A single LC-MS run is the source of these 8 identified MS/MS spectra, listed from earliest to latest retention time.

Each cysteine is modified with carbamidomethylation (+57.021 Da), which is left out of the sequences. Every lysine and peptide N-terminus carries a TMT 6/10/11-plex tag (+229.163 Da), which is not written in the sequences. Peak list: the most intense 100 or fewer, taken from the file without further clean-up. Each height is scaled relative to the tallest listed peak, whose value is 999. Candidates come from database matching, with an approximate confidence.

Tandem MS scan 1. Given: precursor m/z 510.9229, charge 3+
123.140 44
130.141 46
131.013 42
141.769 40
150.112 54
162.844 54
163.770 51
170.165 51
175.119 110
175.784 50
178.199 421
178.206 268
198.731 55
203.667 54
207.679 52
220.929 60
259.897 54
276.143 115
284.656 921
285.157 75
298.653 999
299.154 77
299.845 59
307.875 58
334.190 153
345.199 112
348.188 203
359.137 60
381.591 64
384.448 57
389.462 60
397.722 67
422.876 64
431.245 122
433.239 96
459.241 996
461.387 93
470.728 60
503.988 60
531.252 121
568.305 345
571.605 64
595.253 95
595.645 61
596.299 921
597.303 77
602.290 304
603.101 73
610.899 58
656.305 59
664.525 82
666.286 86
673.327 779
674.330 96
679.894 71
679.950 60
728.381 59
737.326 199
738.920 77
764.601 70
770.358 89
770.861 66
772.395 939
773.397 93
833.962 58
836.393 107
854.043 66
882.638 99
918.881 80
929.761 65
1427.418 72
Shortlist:
1. DNHVVAAGSM[+15.9949]ER - 99%
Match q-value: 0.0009
Protein: Nicotinate-nucleotide pyrophosphorylase [carboxylating] (Qprt, Q91X91)
Order taken from the database: G8-E11
Fragment ions:
tag reporter: 130.14
y1: 175.12
b3(2+): 298.65
b3(2+) 13C: 299.15
b1: 345.20
b4(2+): 348.19
b5(2+): 397.72
a2: 431.25
b6(2+): 433.24
b2: 459.24
y5-64: 531.25
a3: 568.31
y5: 595.25
b3: 596.30
b3 13C: 597.30
y6-64: 602.29
y6: 666.29
y7-64: 673.33
y7-64 13C: 674.33
y7: 737.33
y8-64: 772.40
y8-64 13C: 773.40
y8: 836.39

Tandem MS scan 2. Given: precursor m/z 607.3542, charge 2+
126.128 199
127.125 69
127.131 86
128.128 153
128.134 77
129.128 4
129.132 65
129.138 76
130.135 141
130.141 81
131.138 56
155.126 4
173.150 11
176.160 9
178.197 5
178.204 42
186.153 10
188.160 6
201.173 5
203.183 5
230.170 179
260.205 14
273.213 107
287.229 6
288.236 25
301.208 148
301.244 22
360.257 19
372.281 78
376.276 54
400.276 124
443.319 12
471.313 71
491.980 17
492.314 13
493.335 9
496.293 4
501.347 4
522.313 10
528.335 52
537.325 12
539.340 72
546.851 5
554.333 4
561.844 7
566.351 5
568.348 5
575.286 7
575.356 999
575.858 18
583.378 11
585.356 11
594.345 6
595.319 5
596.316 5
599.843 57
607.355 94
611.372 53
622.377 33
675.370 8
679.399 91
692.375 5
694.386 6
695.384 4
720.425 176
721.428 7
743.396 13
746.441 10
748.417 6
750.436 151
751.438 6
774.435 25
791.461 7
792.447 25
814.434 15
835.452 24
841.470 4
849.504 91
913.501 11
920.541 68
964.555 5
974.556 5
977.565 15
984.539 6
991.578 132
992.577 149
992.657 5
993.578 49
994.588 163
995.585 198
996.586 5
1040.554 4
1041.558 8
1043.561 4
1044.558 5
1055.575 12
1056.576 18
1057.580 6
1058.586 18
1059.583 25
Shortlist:
1. AVAGM[+15.9949]YK - 99%
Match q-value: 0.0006
Protein: Protein PRRC1 (Prrc1, Q3UPH1)
Order taken from the database: none
Fragment ions:
tag reporter: 126.13
tag reporter: 127.13
tag reporter: 127.13
tag reporter: 128.13
tag reporter: 128.13
tag reporter: 129.13
tag reporter: 129.13
tag reporter: 129.14
tag reporter: 130.14
tag reporter: 130.14
tag reporter: 131.14
whole tag: 230.17
a1: 273.21
b1: 301.21
a2: 372.28
y1: 376.28
b2: 400.28
a3: 443.32
b3: 471.31
y2-17: 522.31
b4: 528.34
y2: 539.34
p-64(2+): 575.36
p-64(2+) 13C: 575.86
p(2+): 607.36
b5-64: 611.37
y3-64: 622.38
b5: 675.37
y4-64: 679.40
y4: 743.40
y5-64: 750.44
y5-64 13C: 751.44
b6-64: 774.44
y5: 814.43
y6-64: 849.50
y6: 913.50

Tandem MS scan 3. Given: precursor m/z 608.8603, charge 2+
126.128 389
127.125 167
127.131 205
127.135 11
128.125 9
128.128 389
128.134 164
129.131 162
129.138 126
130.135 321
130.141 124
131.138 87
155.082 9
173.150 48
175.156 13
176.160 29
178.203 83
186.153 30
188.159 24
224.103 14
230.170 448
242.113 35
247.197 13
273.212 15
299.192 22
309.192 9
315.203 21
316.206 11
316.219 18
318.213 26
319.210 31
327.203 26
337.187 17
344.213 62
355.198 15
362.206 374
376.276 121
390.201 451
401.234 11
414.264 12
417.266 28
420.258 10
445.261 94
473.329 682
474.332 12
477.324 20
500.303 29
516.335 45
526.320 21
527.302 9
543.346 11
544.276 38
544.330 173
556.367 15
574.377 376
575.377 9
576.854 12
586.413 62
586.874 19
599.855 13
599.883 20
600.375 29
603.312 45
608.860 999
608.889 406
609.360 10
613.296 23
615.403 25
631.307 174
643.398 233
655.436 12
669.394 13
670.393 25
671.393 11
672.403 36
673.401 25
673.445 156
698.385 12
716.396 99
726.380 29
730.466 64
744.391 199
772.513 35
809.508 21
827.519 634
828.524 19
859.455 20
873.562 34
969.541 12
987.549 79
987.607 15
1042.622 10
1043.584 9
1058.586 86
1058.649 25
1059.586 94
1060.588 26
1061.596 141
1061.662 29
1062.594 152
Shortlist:
1. CPGSLPK - 99%
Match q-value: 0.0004
Protein: Homogentisate 1,2-dioxygenase (Hgd, O09173)
Order taken from the database: none
Fragment ions:
tag reporter: 126.13
tag reporter: 127.13
tag reporter: 127.13
tag reporter: 127.14
tag reporter: 128.13
tag reporter: 128.13
tag reporter: 128.13
tag reporter: 129.13
tag reporter: 129.14
tag reporter: 130.14
tag reporter: 130.14
tag reporter: 131.14
internal-PG: 155.08
internal-PGS-18: 224.10
whole tag: 230.17
internal-PGS: 242.11
internal-PGSL: 355.20
a1: 362.21
y1: 376.28
b1: 390.20
y6(2+): 414.26
y2: 473.33
y2 13C: 474.33
b3: 544.28
y3: 586.41
p-18(2+): 599.86
a4: 603.31
p(2+): 608.86
p(2+) 13C: 609.36
b4-18: 613.30
b4: 631.31
y4-18: 655.44
y4: 673.45
a5: 716.40
b5-18: 726.38
y5: 730.47
b5: 744.39
y6-18: 809.51
y6: 827.52
y6 13C: 828.52

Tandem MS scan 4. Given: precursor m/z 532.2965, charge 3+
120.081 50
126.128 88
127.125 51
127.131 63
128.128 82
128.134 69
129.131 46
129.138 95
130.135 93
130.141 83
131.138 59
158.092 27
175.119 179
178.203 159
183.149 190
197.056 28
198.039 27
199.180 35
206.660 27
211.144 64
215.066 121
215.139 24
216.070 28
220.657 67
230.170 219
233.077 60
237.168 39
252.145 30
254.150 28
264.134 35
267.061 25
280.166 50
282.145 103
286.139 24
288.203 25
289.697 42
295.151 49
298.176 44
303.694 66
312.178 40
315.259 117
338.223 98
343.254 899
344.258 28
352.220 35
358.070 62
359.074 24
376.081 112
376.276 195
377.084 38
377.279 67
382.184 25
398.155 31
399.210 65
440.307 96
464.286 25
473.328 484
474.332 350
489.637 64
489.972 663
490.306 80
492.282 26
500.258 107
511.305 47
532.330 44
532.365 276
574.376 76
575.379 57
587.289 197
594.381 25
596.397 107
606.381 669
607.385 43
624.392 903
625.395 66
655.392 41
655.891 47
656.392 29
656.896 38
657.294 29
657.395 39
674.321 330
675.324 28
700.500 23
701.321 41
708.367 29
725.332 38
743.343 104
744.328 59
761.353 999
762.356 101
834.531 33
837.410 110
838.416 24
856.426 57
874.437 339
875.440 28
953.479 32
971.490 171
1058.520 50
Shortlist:
1. LPPSPLSSSTSHR - 99%
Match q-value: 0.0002
Protein: Zinc finger CCCH-type antiviral protein 1 (Zc3hav1, Q3UPF5)
Order taken from the database: none
Fragment ions:
tag reporter: 126.13
tag reporter: 127.13
tag reporter: 127.13
tag reporter: 128.13
tag reporter: 128.13
tag reporter: 129.13
tag reporter: 129.14
tag reporter: 130.14
tag reporter: 130.14
tag reporter: 131.14
y1-17: 158.09
y1: 175.12
internal-PL-28: 183.15
internal-PL: 211.14
whole tag: 230.17
internal-PPS-18: 264.13
internal-SPL-18: 280.17
internal-PPS: 282.15
y2-17: 295.15
internal-SPL: 298.18
y2: 312.18
a1: 315.26
b1: 343.25
b1 13C: 344.26
y3-17: 382.18
y3: 399.21
b2: 440.31
internal-PPSPL: 492.28
y4: 500.26
y5: 587.29
a4: 596.40
b4-18: 606.38
b4-18 13C: 607.39
b4: 624.39
b4 13C: 625.40
y6-17: 657.29
y6: 674.32
y6 13C: 675.32
y7-18: 743.34
y7-17: 744.33
y7: 761.35
y7 13C: 762.36
b6: 834.53
y8-18: 856.43
y8: 874.44
y8 13C: 875.44
y9-18: 953.48
y9: 971.49
y10: 1058.52

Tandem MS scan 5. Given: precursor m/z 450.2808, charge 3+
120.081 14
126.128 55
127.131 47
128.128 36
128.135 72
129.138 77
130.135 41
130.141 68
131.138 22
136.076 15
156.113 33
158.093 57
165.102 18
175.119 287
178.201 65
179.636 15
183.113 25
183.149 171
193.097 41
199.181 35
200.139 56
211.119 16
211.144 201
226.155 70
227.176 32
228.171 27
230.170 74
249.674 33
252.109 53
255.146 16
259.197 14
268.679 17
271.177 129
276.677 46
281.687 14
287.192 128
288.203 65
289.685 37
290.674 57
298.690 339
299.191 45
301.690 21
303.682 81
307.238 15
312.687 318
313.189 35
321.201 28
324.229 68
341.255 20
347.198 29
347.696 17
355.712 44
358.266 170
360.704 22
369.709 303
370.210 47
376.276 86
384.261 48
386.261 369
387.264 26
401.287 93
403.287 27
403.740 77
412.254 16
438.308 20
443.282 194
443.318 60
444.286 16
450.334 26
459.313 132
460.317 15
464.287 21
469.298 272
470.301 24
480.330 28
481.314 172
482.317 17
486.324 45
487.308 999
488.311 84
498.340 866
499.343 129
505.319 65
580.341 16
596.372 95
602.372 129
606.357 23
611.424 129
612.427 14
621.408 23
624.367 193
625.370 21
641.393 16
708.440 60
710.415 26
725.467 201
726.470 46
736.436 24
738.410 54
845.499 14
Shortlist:
1. GVTHNIPLLR - 99%
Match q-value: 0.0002
Protein: Propionyl-CoA carboxylase alpha chain, mitochondrial (Pcca, Q91ZA3)
Order taken from the database: none
Fragment ions:
tag reporter: 126.13
tag reporter: 127.13
tag reporter: 128.13
tag reporter: 128.14
tag reporter: 129.14
tag reporter: 130.14
tag reporter: 130.14
tag reporter: 131.14
y1-17: 158.09
y1: 175.12
internal-IP-28: 183.15
internal-LL-28: 199.18
internal-IP: 211.14
internal-LL: 227.18
whole tag: 230.17
y4(2+): 249.67
internal-HN: 252.11
a1: 259.20
y2-17: 271.18
b1: 287.19
y2: 288.20
b4-18(2+): 303.68
b4(2+): 312.69
b4(2+) 13C: 313.19
internal-IPL: 324.23
a2: 358.27
b5-18(2+): 360.70
b5(2+): 369.71
b5(2+) 13C: 370.21
y3-17: 384.26
b2: 386.26
b2 13C: 387.26
y3: 401.29
a3: 459.31
a3 13C: 460.32
b3-18: 469.30
b3-18 13C: 470.30
y4-18: 480.33
y4-17: 481.31
y4-17 13C: 482.32
b3: 487.31
b3 13C: 488.31
y4: 498.34
y4 13C: 499.34
a4: 596.37
b4-18: 606.36
y5: 611.42
y5 13C: 612.43
b4: 624.37
b4 13C: 625.37
y6-17: 708.44
a5: 710.42
y6: 725.47
y6 13C: 726.47
b5: 738.41
y7-17: 845.50

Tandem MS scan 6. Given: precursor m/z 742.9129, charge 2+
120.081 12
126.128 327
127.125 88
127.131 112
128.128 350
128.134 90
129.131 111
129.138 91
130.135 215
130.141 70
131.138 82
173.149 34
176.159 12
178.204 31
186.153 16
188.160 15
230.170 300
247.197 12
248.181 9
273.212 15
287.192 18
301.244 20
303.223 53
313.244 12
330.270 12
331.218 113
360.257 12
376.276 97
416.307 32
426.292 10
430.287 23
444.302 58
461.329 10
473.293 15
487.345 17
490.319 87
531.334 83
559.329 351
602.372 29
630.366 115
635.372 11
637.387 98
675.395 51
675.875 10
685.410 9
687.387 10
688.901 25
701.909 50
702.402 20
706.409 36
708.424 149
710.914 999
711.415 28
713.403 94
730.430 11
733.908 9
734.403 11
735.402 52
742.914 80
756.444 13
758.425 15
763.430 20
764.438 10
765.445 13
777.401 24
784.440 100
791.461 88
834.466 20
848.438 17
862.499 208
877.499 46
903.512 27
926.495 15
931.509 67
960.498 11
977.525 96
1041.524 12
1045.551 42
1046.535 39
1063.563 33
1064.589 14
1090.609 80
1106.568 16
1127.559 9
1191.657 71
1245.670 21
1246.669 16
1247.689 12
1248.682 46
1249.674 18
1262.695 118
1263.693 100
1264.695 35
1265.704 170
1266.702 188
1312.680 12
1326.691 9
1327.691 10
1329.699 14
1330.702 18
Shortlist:
1. TLDAM[+15.9949]AFNK - 99%
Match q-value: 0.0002
Protein: Beta-hexosaminidase subunit beta (Hexb, P20060)
Order taken from the database: none
Fragment ions:
F immonium: 120.08
tag reporter: 126.13
tag reporter: 127.13
tag reporter: 127.13
tag reporter: 128.13
tag reporter: 128.13
tag reporter: 129.13
tag reporter: 129.14
tag reporter: 130.14
tag reporter: 130.14
tag reporter: 131.14
whole tag: 230.17
a1: 303.22
b1: 331.22
y1: 376.28
a2: 416.31
b2-18: 426.29
b2: 444.30
y2-17: 473.29
y2: 490.32
a3: 531.33
b3: 559.33
a4: 602.37
b4: 630.37
y3: 637.39
y4: 708.42
p-64(2+): 710.91
p-64(2+) 13C: 711.42
b5-64: 713.40
p-18(2+): 733.91
p-17(2+): 734.40
p(2+): 742.91
b5: 777.40
b6-64: 784.44
y5-64: 791.46
b6: 848.44
y6-64: 862.50
y6: 926.50
b7-64: 931.51
y7-64: 977.53
y7: 1041.52
b8-64: 1045.55
y8-64: 1090.61

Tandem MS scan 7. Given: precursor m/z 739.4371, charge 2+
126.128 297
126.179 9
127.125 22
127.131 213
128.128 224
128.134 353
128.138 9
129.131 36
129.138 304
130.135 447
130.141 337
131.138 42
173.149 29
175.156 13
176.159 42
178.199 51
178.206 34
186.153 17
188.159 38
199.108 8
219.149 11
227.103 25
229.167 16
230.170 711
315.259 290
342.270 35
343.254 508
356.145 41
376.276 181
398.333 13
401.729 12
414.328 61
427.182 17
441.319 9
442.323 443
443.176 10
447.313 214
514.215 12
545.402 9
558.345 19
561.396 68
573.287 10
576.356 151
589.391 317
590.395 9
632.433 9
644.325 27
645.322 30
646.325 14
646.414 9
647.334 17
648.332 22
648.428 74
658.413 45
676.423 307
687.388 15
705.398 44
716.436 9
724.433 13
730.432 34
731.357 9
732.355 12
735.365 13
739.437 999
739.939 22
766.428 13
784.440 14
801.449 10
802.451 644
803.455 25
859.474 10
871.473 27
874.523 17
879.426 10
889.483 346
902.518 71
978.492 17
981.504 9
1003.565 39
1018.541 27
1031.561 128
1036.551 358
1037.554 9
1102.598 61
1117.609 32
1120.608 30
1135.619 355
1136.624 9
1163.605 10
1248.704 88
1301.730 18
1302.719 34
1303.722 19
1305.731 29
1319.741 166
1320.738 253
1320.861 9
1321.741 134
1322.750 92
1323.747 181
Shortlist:
1. IVFSPEEAK - 99%
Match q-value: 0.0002
Protein: Succinate--CoA ligase [ADP-forming] subunit beta, mitochondrial (Sucla2, Q9Z2I9)
Order taken from the database: none
Fragment ions:
tag reporter: 126.13
tag reporter: 127.13
tag reporter: 127.13
tag reporter: 128.13
tag reporter: 128.13
tag reporter: 128.14
tag reporter: 129.13
tag reporter: 129.14
tag reporter: 130.14
tag reporter: 130.14
tag reporter: 131.14
internal-PE-28: 199.11
internal-PE: 227.10
whole tag: 230.17
a1: 315.26
b1: 343.25
internal-PEE: 356.15
y1: 376.28
y5(2+): 401.73
a2: 414.33
internal-PEEA: 427.18
b2: 442.32
internal-SPEE: 443.18
y2: 447.31
y3-18: 558.35
a3: 561.40
y3: 576.36
b3: 589.39
b3 13C: 590.40
a4: 648.43
b4-18: 658.41
b4: 676.42
y4-18: 687.39
y4: 705.40
p-18(2+): 730.43
p(2+): 739.44
p(2+) 13C: 739.94
y5-18: 784.44
y5: 802.45
y5 13C: 803.46
y6-18: 871.47
a6: 874.52
y6: 889.48
b6: 902.52
a7: 1003.57
y7-18: 1018.54
b7: 1031.56
y7: 1036.55
y7 13C: 1037.55
b8: 1102.60
y8-18: 1117.61
y8: 1135.62
y8 13C: 1136.62

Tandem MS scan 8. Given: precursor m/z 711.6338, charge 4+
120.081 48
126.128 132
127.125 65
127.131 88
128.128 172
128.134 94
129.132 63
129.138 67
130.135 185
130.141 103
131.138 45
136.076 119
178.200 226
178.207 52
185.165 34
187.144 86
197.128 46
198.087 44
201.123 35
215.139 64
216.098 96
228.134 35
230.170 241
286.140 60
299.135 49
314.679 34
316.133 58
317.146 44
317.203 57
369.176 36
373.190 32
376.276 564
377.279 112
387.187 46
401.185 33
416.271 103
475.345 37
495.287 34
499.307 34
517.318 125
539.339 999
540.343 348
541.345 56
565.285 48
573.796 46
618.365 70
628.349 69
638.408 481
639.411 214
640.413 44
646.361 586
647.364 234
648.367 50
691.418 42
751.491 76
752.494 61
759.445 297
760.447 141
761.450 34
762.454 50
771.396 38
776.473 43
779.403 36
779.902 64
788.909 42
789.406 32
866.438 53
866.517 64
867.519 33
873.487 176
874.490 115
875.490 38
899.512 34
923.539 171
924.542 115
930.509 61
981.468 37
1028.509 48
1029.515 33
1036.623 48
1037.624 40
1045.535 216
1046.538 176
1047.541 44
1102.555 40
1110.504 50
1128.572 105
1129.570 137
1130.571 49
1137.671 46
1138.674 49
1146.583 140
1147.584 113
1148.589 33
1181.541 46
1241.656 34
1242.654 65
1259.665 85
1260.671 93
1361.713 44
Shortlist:
1. SVTELNGDTITNTMTLGDIVYK - 99%
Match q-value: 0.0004
Protein: Fatty acid-binding protein, liver (Fabp1, P12710)
Order taken from the database: T11-M14
Fragment ions:
tag reporter: 126.13
tag reporter: 127.13
tag reporter: 127.13
tag reporter: 128.13
tag reporter: 128.13
tag reporter: 129.13
tag reporter: 129.14
tag reporter: 130.14
tag reporter: 130.14
tag reporter: 131.14
Y immonium: 136.08
internal-TI-28: 187.14
internal-TI-18: 197.13
internal-TN-18: 198.09
internal-VT: 201.12
internal-TI: 215.14
internal-TN: 216.10
internal-LN: 228.13
whole tag: 230.17
internal-LGD: 286.14
internal-TNT-18: 299.14
internal-TNT: 317.15
b1: 317.20
y1: 376.28
y1 13C: 377.28
internal-GDTI: 387.19
b2: 416.27
b3-18: 499.31
b3: 517.32
y2: 539.34
y2 13C: 540.34
y2 13C2: 541.35
a4: 618.37
b4-18: 628.35
y3: 638.41
y3 13C: 639.41
y3 13C2: 640.41
b4: 646.36
b4 13C: 647.36
b4 13C2: 648.37
y4: 751.49
y4 13C: 752.49
b5: 759.45
b5 13C: 760.45
b5 13C2: 761.45
y5: 866.52
y5 13C: 867.52
b6: 873.49
b6 13C: 874.49
b6 13C2: 875.49
y6: 923.54
y6 13C: 924.54
b7: 930.51
b8-17: 1028.51
b8-17 13C: 1029.52
y7: 1036.62
y7 13C: 1037.62
b8: 1045.54
b8 13C: 1046.54
b8 13C2: 1047.54
b9-18: 1128.57
b9-18 13C: 1129.57
b9-18 13C2: 1130.57
y8: 1137.67
y8 13C: 1138.67
b9: 1146.58
b9 13C: 1147.58
b9 13C2: 1148.59
b10-18: 1241.66
b10: 1259.67
b10 13C: 1260.67

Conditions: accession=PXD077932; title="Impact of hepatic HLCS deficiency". Sample species: Mus musculus. Recorded for this sample: run type: fraction series; material: liver; genotype: Hlcs floxed; time: 24 h fasted; tmt mix: eGFP-injected control and iCre-injected Hlcs liver knockout; fraction: 7. Digested with trypsin. Fragmentation was carried out by HCD, with Orbitrap Fusion Lumos as the instrument.